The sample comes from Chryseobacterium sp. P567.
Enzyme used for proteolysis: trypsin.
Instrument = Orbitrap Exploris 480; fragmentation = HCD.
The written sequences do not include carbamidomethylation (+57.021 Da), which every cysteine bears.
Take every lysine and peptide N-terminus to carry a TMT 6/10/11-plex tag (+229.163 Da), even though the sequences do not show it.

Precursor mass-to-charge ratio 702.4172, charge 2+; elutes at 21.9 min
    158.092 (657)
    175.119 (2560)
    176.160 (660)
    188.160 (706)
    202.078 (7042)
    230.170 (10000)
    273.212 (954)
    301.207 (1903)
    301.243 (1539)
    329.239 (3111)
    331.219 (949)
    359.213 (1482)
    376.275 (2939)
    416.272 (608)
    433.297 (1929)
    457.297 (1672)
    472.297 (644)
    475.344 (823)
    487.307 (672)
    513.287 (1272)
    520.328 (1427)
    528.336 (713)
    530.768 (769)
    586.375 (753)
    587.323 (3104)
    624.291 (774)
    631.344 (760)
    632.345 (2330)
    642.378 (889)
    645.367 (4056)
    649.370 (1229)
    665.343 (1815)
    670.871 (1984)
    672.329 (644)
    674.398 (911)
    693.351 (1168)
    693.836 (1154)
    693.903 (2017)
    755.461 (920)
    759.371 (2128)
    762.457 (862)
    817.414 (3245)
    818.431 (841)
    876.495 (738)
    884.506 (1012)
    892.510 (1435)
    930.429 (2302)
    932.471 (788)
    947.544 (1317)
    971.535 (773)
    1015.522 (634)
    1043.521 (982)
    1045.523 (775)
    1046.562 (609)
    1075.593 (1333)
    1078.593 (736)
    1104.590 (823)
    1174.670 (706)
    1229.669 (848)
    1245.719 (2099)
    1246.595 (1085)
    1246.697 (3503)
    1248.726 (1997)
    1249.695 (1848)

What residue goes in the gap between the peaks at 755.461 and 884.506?
The residue mass of glutamate (E) is 129.043, which matches the gap of 129.045.

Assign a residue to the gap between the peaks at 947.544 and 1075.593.
Gap of 128.049 observed, consistent with residue mass 128.059 for glutamine (Q).

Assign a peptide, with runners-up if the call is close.
VQANIESGK
Chance of being right: 0.99

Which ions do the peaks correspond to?
tag ion = 230.170, a1 = 301.243, b1 = 329.239, y1 = 376.275, y2-NH3 = 416.272, y2 = 433.297, b2 = 457.297, y3 = 520.328, b3 = 528.336, y4-NH3 = 632.345, b4 = 642.378, y4 = 649.370, p-NH3²⁺ = 693.903, b5 = 755.461, y5 = 762.457, y6 = 876.495, b6 = 884.506, y7 = 947.544, b7 = 971.535, y8 = 1075.593

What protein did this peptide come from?
Small ribosomal subunit protein uS19 (rpsS, A0A0N0IVC5, Chryseobacterium indologenes), residues 19 to 27.

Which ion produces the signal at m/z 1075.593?
That's y8 at m/z 1075.593, in other words the last 8 residues (QANIESGK), charge 1+.